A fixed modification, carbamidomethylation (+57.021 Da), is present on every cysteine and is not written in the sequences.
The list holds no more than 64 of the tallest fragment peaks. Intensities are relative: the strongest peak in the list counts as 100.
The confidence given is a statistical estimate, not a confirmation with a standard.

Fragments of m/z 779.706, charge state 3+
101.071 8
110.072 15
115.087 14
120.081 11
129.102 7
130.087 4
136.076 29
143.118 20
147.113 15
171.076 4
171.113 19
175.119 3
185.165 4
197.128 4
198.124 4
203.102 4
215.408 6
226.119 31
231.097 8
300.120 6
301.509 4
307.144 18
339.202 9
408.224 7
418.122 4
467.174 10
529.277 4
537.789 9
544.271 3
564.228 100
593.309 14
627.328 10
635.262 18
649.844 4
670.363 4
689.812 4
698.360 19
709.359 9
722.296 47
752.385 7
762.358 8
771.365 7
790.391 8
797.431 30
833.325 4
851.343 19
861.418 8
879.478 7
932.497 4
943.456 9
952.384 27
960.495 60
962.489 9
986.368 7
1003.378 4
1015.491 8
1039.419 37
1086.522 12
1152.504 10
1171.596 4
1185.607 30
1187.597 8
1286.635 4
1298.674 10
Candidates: {"VAYNLHVYPQLSTESAPCCK": 0.99}
Elemental formula: C102H157N27O32S2
Calculated mass: 2336.0929 Da
Matched intensity: 75%
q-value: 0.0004
Precursor neutral mass: 2336.096 Da
Peak labels: 564.228 -> y4; 960.495 -> b8; 722.296 -> y6; 1039.419 -> y9; 226.119 -> internal PQ; 1185.607 -> b10; 797.431 -> b7; 136.076 -> imm(Y); 952.384 -> y8; 143.118 -> a2; 171.113 -> b2; 851.343 -> y7; 698.360 -> b6; 635.262 -> y5; 307.144 -> y2; 110.072 -> imm(H); 147.113 -> y1; 593.309 -> b10++; 1152.504 -> y10; 467.174 -> y3; 339.202 -> internal PQL; 101.071 -> imm(Q); 231.097 -> internal TE; 129.102 -> y1-H2O; 418.122 -> internal PCC; 130.087 -> y1-NH3; 529.277 -> b9++; 833.325 -> y7-H2O; 649.844 -> b11++; 203.102 -> internal TE-CO; 670.363 -> a6; 932.497 -> a8; 198.124 -> internal PQ-CO; 544.271 -> b5-NH3

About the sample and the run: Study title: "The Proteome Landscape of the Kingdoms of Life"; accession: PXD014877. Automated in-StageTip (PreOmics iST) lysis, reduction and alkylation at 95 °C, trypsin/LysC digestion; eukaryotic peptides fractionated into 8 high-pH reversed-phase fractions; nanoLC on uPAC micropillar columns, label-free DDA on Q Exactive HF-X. Recorded for this sample: organism: Gallus gallus; fraction: high-pH fraction 7. enzyme=trypsin. Spectra were acquired by HCD fragmentation.